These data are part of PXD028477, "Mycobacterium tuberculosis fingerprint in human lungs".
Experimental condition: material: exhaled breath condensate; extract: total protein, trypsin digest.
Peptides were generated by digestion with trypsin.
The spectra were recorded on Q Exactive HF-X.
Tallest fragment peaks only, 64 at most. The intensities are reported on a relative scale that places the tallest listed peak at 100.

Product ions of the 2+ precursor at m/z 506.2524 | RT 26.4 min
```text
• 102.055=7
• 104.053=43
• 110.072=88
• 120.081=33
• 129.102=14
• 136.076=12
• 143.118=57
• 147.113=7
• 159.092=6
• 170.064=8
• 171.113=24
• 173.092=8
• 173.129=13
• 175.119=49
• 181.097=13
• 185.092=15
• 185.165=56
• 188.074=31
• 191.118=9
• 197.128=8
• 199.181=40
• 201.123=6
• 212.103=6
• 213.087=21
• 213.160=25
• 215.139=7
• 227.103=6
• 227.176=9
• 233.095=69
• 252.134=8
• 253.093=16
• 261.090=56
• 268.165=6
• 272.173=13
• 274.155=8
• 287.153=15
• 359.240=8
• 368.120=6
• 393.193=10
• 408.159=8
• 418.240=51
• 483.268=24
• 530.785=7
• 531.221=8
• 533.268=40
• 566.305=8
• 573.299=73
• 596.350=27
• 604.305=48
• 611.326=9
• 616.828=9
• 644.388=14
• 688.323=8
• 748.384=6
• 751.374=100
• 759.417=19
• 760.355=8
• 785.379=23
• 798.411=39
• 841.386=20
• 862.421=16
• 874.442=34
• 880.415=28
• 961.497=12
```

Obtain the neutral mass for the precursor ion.
The m/z less the proton mass (1.00728), all multiplied by 2, is 1010.490 Da.

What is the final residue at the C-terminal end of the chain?
It is arginine (R).

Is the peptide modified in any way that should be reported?
No reportable modification.

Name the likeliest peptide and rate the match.
1. HDDVIAWR | firm

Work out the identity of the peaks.
110.072 -> imm(H), 175.119 -> y1+, 874.442 -> y7+, 759.417 -> y6+, 253.093 -> b2+, 644.388 -> y5+, 159.092 -> imm(W), 368.120 -> b3+
Apparently also in the isolation window: MEFADGSVR, 2+, precursor 506.23. Ions: 261.090 -> b2+, 408.159 -> b3+, 418.240 -> y4+, 533.268 -> y5+, 604.305 -> y6+, 751.374 -> y7+, 880.415 -> y8+